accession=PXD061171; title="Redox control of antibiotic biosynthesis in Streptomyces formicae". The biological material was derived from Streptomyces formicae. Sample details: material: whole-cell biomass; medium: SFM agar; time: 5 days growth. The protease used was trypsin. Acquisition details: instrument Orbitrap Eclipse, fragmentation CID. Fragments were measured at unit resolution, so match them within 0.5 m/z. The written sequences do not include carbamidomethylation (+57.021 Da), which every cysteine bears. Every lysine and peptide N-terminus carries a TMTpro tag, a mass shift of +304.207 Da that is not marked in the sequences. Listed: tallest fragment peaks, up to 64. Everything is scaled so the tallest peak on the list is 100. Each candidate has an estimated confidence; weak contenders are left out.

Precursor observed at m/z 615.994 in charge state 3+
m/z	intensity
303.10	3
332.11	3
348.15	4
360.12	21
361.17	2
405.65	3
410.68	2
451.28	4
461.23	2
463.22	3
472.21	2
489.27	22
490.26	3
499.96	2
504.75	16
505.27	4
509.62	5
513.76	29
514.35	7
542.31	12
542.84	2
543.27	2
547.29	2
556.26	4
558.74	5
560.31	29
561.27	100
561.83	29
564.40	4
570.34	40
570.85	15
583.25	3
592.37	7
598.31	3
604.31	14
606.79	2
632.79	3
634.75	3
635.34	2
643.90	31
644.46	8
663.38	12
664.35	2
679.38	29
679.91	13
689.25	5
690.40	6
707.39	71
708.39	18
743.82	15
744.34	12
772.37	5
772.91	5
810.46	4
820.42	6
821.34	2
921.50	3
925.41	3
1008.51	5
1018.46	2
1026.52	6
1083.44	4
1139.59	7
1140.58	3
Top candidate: SSLAFDTIFAEGQR (99%)
Explained intensity: 74% | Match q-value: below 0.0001 | Source protein: UvrABC system protein A (uvrA, A0A291Q5X3) | Taxon: Streptomyces formicae | Order taken from the database: S1-A4, Q13-R14
Assignments:
ion	m/z
y(2)	303.10
y(3)	360.12
y(3) M+1	361.17
y(7)++	410.68
a(2)	451.28
b(2)-H2O	461.23
y(4)-NH3	472.21
y(4)	489.27
y(4) M+1	490.26
b(7)-H2O++	504.75
b(7)++	513.76
y(5)-H2O	542.31
y(5)	560.31
b(8)-H2O++	561.27
a(3)	564.40
b(8)++	570.34
b(9)++	643.90
b(4)	663.38
b(4) M+1	664.35
b(10)++	679.38
y(6)	707.39
y(6) M+1	708.39
b(11)++	743.82
b(12)++	772.37
b(5)	810.46
y(7)	820.42
y(7) M+1	821.34
y(8)	921.50
b(6)	925.41
b(7)-H2O	1008.51
y(9)-H2O	1018.46
b(7)	1026.52
b(8)	1139.59
b(8) M+1	1140.58